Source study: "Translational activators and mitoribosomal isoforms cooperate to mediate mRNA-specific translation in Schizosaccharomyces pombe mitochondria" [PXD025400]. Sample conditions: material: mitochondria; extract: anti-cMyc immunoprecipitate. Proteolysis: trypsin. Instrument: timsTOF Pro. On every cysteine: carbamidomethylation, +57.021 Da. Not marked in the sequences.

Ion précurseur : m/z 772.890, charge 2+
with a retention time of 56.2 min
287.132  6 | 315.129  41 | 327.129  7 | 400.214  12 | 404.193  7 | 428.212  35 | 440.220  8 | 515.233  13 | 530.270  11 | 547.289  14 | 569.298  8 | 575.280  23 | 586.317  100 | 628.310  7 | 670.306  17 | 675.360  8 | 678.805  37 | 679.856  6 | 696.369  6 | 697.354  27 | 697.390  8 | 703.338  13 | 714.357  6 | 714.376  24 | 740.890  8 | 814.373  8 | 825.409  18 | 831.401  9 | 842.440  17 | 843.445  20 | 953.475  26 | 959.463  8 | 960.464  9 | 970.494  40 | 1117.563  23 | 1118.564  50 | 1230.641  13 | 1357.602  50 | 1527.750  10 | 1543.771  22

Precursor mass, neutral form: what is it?
1543.765 Da, from (m/z − 1.00728) × 2.

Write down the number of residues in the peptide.
13 residues.

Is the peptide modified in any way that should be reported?
No, none to report.

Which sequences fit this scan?
GEQLFQQQPDNIK
Confidence: very high
Alternative assignments: nothing close

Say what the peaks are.
586.317 y5 | 315.129 b3 | 970.494 y8 | 428.212 b4 | 697.354 y6-NH3 | 953.475 y8-NH3 | 714.376 y6 | 1117.563 y9 | 575.280 b5 | 825.409 y7-NH3 | 842.440 y7 | 547.289 a5 | 1230.641 y10 | 703.338 b6 | 831.401 b7 | 960.464 b8 iso1 | 959.463 b8 | 569.298 y5-NH3 | 814.373 b7-NH3 | 404.193 internal FQQ | 327.129 internal PDN | 287.132 a3 | 696.369 y6-H2O | 679.856 y11++

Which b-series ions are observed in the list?
b3, b4, b5, b6, b7 and b8.

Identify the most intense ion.
That's y5 at m/z 586.317, in other words the last 5 residues (PDNIK), charge 1+.

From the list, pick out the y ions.
y5, y6, y7, y8, y9, y10 and y11.